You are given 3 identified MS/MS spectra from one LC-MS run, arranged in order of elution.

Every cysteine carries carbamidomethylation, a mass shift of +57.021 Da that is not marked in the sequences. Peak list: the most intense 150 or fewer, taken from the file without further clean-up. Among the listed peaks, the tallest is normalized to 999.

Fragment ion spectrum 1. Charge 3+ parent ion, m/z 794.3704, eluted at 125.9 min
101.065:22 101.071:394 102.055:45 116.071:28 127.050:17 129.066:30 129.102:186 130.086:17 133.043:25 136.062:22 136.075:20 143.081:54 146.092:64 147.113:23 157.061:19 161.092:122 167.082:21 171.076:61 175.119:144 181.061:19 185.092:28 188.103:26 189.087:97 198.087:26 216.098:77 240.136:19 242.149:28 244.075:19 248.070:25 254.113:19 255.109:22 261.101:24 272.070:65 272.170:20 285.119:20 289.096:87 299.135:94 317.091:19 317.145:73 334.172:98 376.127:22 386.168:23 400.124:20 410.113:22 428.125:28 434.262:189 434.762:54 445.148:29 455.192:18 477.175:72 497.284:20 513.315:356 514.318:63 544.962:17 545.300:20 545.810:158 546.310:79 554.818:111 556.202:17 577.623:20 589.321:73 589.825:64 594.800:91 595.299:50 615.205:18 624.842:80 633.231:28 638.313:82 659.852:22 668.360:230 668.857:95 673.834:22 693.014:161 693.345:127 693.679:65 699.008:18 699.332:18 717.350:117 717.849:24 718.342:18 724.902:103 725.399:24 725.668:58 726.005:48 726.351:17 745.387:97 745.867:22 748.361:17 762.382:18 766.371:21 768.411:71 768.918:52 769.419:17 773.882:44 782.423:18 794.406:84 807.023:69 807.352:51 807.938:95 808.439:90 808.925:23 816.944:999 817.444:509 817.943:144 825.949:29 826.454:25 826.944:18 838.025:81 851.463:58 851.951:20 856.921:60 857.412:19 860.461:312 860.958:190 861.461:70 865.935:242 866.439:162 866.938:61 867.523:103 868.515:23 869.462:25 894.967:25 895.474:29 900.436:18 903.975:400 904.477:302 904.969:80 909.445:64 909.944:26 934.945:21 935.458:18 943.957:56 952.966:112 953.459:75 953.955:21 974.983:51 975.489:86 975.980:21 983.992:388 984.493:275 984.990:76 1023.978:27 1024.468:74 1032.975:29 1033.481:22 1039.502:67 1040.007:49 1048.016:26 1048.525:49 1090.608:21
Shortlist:
* TSQCSSPSLSASPGS(+79.97)PTRPQIR (prob. 98%)
Modified residues: phosphorylation on S15; Species: Homo sapiens; Observed mass: 2380.089 Da; Residues the ladder does not order: T1-S2, P7-S8, P13-S15, P16-R18, P19-I21
Assigned peaks: 175.12 = y1 | 513.32 = y4 | 867.52 = y7 | 434.26 = y7(2+) | 594.80 = y10(2+) | 638.31 = y11(2+) | 673.83 = y12(2+) | 717.35 = y13(2+) | 773.88 = y14(2+) | 865.94 = y16(2+) | 909.45 = y17(2+) | 952.97 = y18(2+) | 1032.98 = y19(2+) | 189.09 = b2 | 317.15 = b3 | 477.18 = b4 | 497.28 = y9-H3PO4(2+) | 1090.61 = y10-H3PO4 | 545.81 = y10-H3PO4(2+) | 589.32 = y11-H3PO4(2+) | 624.84 = y12-H3PO4(2+) | 668.36 = y13-H3PO4(2+) | 724.90 = y14-H3PO4(2+) | 768.41 = y15-H3PO4(2+) | 816.94 = y16-H3PO4(2+) | 856.92 = y16-H2O(2+) | 857.41 = y16-NH3(2+) | 860.46 = y17-H3PO4(2+) | 900.44 = y17-H2O(2+) | 903.98 = y18-H3PO4(2+) | 943.96 = y18-H2O(2+) | 983.99 = y19-H3PO4(2+) | 1023.98 = y19-H2O(2+) | 1024.47 = y19-NH3(2+) | 1048.02 = y20-H3PO4(2+) | 171.08 = b2-H2O | 299.14 = b3-H2O | 633.23 = b6-H2O | 161.09 = a2 | 167.08 = int. SP-H2O | 185.09 = int. SP | 188.10 = int. SQ-CO | 198.09 = int. SQ-H2O | 216.10 = int. SQ | 242.15 = int. QI | 248.07 = int. CS | 261.10 = int. QC-CO | 289.10 = int. QC | 376.13 = int. SQC | 101.07 = immonium Q | 133.04 = immonium C(cam) | 434.76 = y7(2+) M+1 | 514.32 = y4 M+1 | 546.31 = y10-H3PO4(2+) M+1 | 589.83 = y11-H3PO4(2+) M+1 | 595.30 = y10(2+) M+1 | 668.86 = y13-H3PO4(2+) M+1 | 717.85 = y13(2+) M+1 | 725.40 = y14-H3PO4(2+) M+1 | 768.92 = y15-H3PO4(2+) M+1 | 769.42 = y15-H3PO4(2+) M+2 | 817.44 = y16-H3PO4(2+) M+1 | 817.94 = y16-H3PO4(2+) M+2 | 860.96 = y17-H3PO4(2+) M+1 | 861.46 = y17-H3PO4(2+) M+2 | 866.44 = y16(2+) M+1 | 866.94 = y16(2+) M+2 | 904.48 = y18-H3PO4(2+) M+1 | 909.94 = y17(2+) M+1 | 953.46 = y18(2+) M+1 | 953.96 = y18(2+) M+2 | 984.49 = y19-H3PO4(2+) M+1 | 984.99 = y19-H3PO4(2+) M+2 | 1033.48 = y19(2+) M+1 | 1048.53 = y20-H3PO4(2+) M+1

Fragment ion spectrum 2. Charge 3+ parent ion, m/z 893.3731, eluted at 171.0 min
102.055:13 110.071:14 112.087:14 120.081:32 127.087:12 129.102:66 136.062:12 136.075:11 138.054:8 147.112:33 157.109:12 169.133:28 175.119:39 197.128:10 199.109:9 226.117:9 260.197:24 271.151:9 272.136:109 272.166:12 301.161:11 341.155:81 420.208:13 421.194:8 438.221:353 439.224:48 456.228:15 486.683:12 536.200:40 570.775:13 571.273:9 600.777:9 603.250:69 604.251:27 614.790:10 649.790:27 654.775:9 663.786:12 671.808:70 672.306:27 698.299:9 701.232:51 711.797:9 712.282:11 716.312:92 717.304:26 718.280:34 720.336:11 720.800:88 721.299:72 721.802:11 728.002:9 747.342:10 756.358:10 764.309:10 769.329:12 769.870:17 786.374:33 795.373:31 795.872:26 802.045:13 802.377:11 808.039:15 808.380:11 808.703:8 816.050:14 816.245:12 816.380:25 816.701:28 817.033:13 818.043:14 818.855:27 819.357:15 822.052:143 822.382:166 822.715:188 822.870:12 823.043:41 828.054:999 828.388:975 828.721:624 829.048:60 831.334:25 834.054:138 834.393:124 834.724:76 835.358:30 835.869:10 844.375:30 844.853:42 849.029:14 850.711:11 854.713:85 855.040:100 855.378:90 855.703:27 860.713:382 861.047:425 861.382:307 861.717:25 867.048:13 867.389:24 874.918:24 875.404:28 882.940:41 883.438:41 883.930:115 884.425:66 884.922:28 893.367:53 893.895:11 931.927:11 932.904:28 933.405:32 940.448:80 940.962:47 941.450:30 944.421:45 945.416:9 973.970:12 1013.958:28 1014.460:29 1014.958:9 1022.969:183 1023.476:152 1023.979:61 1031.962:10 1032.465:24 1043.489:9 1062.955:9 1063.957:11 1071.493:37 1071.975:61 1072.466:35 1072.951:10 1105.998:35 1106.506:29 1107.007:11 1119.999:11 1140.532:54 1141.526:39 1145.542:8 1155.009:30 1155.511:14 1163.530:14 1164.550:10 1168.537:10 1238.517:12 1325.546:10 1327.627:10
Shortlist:
* RDS(+79.97)FDDRGPSLNPVLDYDHGS(+79.97)R (prob. 99%)
Modified residues: phosphorylation on S3 and phosphorylation on S21; Species: Homo sapiens; Observed mass: 2677.097 Da; Residues the ladder does not order: R1-D2, S3-D5, G8-L11, Y17-D18, H19-S21
Assigned peaks: 175.12 = y1 | 536.20 = y4 | 1238.52 = y10 | 931.93 = y16(2+) | 272.14 = b2 | 701.23 = b5 | 816.25 = b6 | 486.68 = b7(2+) | 663.79 = b11(2+) | 720.80 = b12(2+) | 769.33 = b13(2+) | 818.86 = b14(2+) | 875.40 = b15(2+) | 932.90 = b16(2+) | 1071.98 = b18(2+) | 157.11 = y1-H2O | 301.16 = y3-H3PO4 | 438.22 = y4-H3PO4 | 716.31 = y6-H3PO4 | 831.33 = y7-H3PO4 | 944.42 = y8-H3PO4 | 1043.49 = y9-H3PO4 | 1140.53 = y10-H3PO4 | 570.78 = y10-H3PO4(2+) | 816.38 = y14-H2O(2+) | 882.94 = y16-H3PO4(2+) | 940.45 = y17-H3PO4(2+) | 1071.49 = y19-H3PO4(2+) | 1155.01 = y20-H3PO4(2+) | 341.16 = b3-H3PO4 | 603.25 = b5-H3PO4 | 718.28 = b6-H3PO4 | 614.79 = b11-H3PO4(2+) | 654.78 = b11-H2O(2+) | 671.81 = b12-H3PO4(2+) | 711.80 = b12-H2O(2+) | 712.28 = b12-NH3(2+) | 720.34 = b13-H3PO4(2+) | 769.87 = b14-H3PO4(2+) | 883.93 = b16-H3PO4(2+) | 1022.97 = b18-H3PO4(2+) | 1062.96 = b18-H2O(2+) | 1120.00 = b20-H3PO4(2+) | 860.71 = precursor-H3PO4(3+) | 169.13 = int. PV-CO | 197.13 = int. PV | 110.07 = immonium H | 112.09 = immonium R-NH3 | 120.08 = immonium F | 136.08 = immonium Y | 439.22 = y4-H3PO4 M+1 | 571.27 = y10-H3PO4(2+) M+1 | 604.25 = b5-H3PO4 M+1 | 672.31 = b12-H3PO4(2+) M+1 | 721.30 = b12(2+) M+1 | 721.80 = b12(2+) M+2 | 819.36 = b14(2+) M+1 | 861.05 = precursor-H3PO4(3+) M+1 | 861.38 = precursor-H3PO4(3+) M+2 | 861.72 = precursor-H3PO4(3+) M+3 | 883.44 = y16-H3PO4(2+) M+1 | 884.43 = b16-H3PO4(2+) M+1 | 884.92 = b16-H3PO4(2+) M+2 | 933.41 = b16(2+) M+1 | 1023.48 = b18-H3PO4(2+) M+1 | 1023.98 = b18-H3PO4(2+) M+2 | 1141.53 = y10-H3PO4 M+1 | 1155.51 = y20-H3PO4(2+) M+1

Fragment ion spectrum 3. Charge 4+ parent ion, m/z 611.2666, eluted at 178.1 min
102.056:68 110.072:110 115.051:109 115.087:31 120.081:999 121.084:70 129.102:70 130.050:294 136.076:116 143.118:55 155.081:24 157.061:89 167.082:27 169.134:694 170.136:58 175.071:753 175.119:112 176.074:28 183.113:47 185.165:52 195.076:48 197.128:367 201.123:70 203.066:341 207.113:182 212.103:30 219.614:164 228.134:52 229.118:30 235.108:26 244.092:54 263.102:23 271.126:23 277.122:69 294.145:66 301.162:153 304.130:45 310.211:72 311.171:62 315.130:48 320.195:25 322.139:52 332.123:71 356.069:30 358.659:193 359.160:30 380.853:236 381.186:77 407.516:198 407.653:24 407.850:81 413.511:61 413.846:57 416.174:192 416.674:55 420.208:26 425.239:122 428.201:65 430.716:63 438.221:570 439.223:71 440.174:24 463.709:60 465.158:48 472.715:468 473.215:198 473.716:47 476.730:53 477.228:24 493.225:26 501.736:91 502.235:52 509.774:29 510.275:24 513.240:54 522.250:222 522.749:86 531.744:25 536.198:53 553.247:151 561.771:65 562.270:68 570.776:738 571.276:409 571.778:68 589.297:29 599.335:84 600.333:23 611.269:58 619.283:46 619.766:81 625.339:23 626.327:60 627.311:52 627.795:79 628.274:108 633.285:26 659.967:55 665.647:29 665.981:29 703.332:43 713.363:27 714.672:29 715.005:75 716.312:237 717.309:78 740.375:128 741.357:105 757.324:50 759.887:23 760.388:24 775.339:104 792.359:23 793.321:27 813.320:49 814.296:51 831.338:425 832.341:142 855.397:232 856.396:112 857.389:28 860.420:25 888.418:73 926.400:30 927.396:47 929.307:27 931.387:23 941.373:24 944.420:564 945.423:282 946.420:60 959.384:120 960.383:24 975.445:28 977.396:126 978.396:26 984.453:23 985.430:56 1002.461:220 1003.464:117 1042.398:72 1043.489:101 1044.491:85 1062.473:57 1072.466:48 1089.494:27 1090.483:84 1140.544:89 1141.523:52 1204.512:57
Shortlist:
* DSFDDRGPSLNPVLDYDHGS(+79.97)R (prob. 99%)
Modified residues: phosphorylation on S20; Species: Homo sapiens; Observed mass: 2441.037 Da; Residues the ladder does not order: D1-S2, F3-D4, D5-G7, P8-S9, P12-V13, Y16-D17, H18-S20
Assigned peaks: 175.12 = y1 | 536.20 = y4 | 814.30 = y6 | 407.65 = y6(2+) | 929.31 = y7 | 1042.40 = y8 | 619.77 = y10(2+) | 413.51 = y10(3+) | 659.97 = y17(3+) | 203.07 = b2 | 465.16 = b4 | 793.32 = b7 | 977.40 = b9 | 1090.48 = b10 | 1204.51 = b11 | 301.16 = y3-H3PO4 | 438.22 = y4-H3PO4 | 219.61 = y4-H3PO4(2+) | 553.25 = y5-H3PO4 | 716.31 = y6-H3PO4 | 358.66 = y6-H3PO4(2+) | 831.34 = y7-H3PO4 | 416.17 = y7-H3PO4(2+) | 944.42 = y8-H3PO4 | 472.72 = y8-H3PO4(2+) | 1043.49 = y9-H3PO4 | 522.25 = y9-H3PO4(2+) | 1140.54 = y10-H3PO4 | 570.78 = y10-H3PO4(2+) | 627.80 = y11-H3PO4(2+) | 332.12 = b3-H2O | 959.38 = b9-H2O | 1072.47 = b10-H2O | 175.07 = a2 | 322.14 = a3 | 611.27 = precursor(4+) | 155.08 = int. GP | 169.13 = int. PV-CO | 183.11 = int. SL-H2O | 197.13 = int. PV | 201.12 = int. SL | 207.11 = int. SF-CO | 212.10 = int. NP | 228.13 = int. LN | 229.12 = int. LD | 235.11 = int. SF | 263.10 = int. FD | 310.21 = int. PVL | 311.17 = int. NPV | 425.24 = int. PVLD | 703.33 = int. PVLDYD | 110.07 = immonium H | 120.08 = immonium F | 136.08 = immonium Y | 121.08 = immonium F M+1 | 170.14 = int. PV-CO M+1 | 176.07 = a2 M+1 | 359.16 = y6-H3PO4(2+) M+1 | 413.85 = y10(3+) M+1 | 416.67 = y7-H3PO4(2+) M+1 | 439.22 = y4-H3PO4 M+1 | 473.22 = y8-H3PO4(2+) M+1 | 473.72 = y8-H3PO4(2+) M+2 | 522.75 = y9-H3PO4(2+) M+1 | 571.28 = y10-H3PO4(2+) M+1 | 571.78 = y10-H3PO4(2+) M+2 | 717.31 = y6-H3PO4 M+1 | 832.34 = y7-H3PO4 M+1 | 945.42 = y8-H3PO4 M+1 | 946.42 = y8-H3PO4 M+2 | 960.38 = b9-H2O M+1 | 978.40 = b9 M+1 | 1044.49 = y9-H3PO4 M+1

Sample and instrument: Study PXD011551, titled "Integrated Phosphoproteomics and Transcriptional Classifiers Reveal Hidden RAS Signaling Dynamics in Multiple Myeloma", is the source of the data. The material is from Homo sapiens. Sample details: health: multiple myeloma; strain: AMO-1; extract: phosphopeptide enrichment (Fe3+-IMAC). Proteins were cut into peptides with trypsin. Fragmentation was carried out by HCD, with Q Exactive Plus as the instrument.